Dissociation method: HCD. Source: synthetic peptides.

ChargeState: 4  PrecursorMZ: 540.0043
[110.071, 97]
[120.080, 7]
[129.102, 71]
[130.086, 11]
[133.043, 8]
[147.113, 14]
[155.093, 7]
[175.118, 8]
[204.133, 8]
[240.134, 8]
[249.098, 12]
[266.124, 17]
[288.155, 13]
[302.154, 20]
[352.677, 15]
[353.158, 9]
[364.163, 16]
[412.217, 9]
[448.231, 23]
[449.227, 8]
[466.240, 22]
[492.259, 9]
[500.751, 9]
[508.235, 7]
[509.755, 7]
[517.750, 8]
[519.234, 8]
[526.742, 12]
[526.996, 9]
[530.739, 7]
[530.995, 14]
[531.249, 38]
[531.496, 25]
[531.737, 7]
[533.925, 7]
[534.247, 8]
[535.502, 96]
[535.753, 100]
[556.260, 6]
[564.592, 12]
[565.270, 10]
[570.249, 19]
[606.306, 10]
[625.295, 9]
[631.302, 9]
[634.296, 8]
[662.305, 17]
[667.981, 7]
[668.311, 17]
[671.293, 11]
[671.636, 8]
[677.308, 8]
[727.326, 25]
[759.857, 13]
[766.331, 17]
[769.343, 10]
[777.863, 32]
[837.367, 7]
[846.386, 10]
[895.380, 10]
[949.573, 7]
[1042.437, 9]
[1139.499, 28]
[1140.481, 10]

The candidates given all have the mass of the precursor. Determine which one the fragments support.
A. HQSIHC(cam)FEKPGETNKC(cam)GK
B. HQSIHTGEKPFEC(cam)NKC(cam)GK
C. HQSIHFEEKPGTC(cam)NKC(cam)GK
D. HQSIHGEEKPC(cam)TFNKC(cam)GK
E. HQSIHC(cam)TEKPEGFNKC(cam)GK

HQSIHTGEKPFEC(cam)NKC(cam)GK, labeled B. Matched ions (b and y): 13 for A, 22 for B, 14 for C, 14 for D and 13 for E.

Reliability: 0.99
What each peak is: imm(H) = 110.07, imm(F) = 120.08, y1-H2O = 129.10, y1-NH3 = 130.09, imm(C(cam)) = 133.04, y1 = 147.11, y2 = 204.13, b2-NH3 = 249.10, b2 = 266.12, b5^2 = 302.15, b6^2 = 352.68, b3 = 353.16, y3 = 364.16, int. GEKP = 412.22, b4-H2O = 448.23, b4 = 466.24, y4 = 492.26, b9-H2O^2 = 500.75, b9^2 = 509.76, parent-H2O^4 = 535.50, parent-NH3^4 = 535.75, y14^3 = 564.59, y9^2 = 570.25, y5 = 606.31, y10-H2O^2 = 625.30, y16^3 = 631.30, y10^2 = 634.30, y12^2 = 727.33, y6 = 766.33, y13-NH3^2 = 769.34, y13^2 = 777.86, y14-H2O^2 = 837.37, y14^2 = 846.39, y7 = 895.38, y8 = 1042.44, y9 = 1139.50